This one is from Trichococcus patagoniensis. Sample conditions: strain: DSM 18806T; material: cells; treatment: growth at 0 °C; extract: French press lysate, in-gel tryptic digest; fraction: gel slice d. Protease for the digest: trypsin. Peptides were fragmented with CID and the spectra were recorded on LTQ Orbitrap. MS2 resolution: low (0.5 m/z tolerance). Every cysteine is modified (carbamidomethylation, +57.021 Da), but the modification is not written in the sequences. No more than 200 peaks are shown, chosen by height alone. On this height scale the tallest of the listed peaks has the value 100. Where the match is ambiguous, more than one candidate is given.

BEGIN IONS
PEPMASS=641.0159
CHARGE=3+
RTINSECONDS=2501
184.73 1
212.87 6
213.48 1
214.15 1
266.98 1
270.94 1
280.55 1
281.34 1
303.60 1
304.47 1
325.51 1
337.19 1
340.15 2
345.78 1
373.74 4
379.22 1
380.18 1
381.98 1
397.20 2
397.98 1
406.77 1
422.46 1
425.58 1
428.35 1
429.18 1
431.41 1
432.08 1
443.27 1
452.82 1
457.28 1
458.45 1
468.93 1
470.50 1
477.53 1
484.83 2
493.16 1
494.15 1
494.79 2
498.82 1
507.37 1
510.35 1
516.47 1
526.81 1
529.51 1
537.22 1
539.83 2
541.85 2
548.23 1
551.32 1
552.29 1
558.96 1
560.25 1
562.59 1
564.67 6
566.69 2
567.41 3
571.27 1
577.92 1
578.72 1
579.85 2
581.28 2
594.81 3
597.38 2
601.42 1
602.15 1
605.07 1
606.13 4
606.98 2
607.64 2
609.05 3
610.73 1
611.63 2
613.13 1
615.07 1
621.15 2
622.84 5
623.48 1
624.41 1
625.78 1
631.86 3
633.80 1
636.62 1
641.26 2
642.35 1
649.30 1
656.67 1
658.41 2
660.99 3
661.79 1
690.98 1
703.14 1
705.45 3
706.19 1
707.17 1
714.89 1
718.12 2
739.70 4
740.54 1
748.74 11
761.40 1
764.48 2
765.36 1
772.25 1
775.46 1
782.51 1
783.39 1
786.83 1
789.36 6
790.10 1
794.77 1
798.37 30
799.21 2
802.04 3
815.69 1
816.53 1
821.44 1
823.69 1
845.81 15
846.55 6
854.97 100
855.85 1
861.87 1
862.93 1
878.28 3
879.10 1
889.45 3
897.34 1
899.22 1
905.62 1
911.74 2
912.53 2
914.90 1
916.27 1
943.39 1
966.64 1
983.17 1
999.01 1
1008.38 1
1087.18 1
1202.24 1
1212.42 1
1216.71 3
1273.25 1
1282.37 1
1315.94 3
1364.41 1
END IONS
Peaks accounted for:
y16++ 854.97
y15++ 798.37
y16-H2O++ 845.81
y14++ 748.74
y15-H2O++ 789.36
y5 606.13
y14-H2O++ 739.70
y9 878.28
y7 764.48
y5 13C 606.98
y10-H2O++ 494.79
y9 13C 879.10
y7 13C 765.36
Possible peptides:
1. VLIVDDFLKGGGTINGM(+15.99)R	0.99
Modifications: oxidation on M17
Molecular formula: C84H141N23O26S
Precursor error: +6.2 ppm
Bond coverage: 6 of 17
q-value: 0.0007
From protein: Purine operon repressor PurR (C8U37_10353, A0A2T5IPD0)
Protein positions: 199-216
Protein's organism: Trichococcus patagoniensis
Order not fixed by the main ion series: V1-L2, D5-K9, G12-T13, I14-R18